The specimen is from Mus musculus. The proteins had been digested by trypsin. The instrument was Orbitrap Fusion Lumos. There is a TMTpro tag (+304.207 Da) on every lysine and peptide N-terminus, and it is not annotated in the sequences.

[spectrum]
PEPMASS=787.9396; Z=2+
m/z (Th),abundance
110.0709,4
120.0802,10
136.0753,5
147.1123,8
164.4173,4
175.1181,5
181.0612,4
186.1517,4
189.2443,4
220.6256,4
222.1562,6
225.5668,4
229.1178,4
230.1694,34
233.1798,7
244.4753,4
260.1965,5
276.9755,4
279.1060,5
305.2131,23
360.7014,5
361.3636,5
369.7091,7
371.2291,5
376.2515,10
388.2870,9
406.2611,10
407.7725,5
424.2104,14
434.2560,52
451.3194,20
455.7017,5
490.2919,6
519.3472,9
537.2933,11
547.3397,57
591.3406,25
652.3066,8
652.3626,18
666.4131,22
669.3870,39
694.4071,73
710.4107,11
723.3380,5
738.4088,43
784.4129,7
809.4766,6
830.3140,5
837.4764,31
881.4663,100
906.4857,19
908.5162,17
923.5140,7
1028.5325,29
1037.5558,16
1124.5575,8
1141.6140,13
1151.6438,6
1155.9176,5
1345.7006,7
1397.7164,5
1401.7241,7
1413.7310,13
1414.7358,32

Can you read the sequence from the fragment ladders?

With m/z 787.9396 and charge 2+, the precursor has a neutral mass of 1573.865 Da.

y ladder as read from the C-terminus, with water plus a proton (19.018) as the base:
y1 451.3194: +432.3016 = K(+304.21)
y(n) 669.3870: +218.0676 = a gap (could be A + M(+15.99), or M + S, in either order)
y(n) 784.4129: +115.0259 = D
y(n) 881.4663: +97.0534 = P
y(n) 1028.5325: +147.0662 = F
y(n) 1141.6140: +113.0815 = L/I
Final y -> MH+: 433.26 = E with the terminal +304.21

b ions in order from the N-terminus, measured from a proton (1.007):
b1 434.2560: +433.2487 = E with the terminal +304.21
b2 547.3397: +113.0837 = L/I
b3 694.4071: +147.0674 = F
b5 906.4857: +212.0786 = a gap (could be D + P, in either order)
b(n) 1124.5575: +218.0718 = a gap (could be A + M(+15.99), or M + S, in either order)
From the end of the b ladder to the whole peptide (MH+, less water): 432.30 = K(+304.21)

Together the steps give ELFPD[218.0718]K, with each open stretch written as its mass. Read L as L or I.

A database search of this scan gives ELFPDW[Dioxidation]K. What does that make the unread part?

218.0718: W[Dioxidation], 218.069 by calculation
Total: 1573.864 Da calculated, 1573.865 Da from the precursor.

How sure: strong, 90%
Peak identities:
m/z 120.08: immonium F
m/z 305.21: whole tag
m/z 406.26: a1
m/z 434.26: b1
m/z 451.32: y1
m/z 519.35: a2
m/z 547.34: b2
m/z 652.36: y2-NH3
m/z 666.41: a3
m/z 669.39: y2
m/z 694.41: b3
m/z 784.41: y3
m/z 881.47: y4
m/z 906.49: b5
m/z 1028.53: y5
m/z 1124.56: b6
m/z 1141.61: y6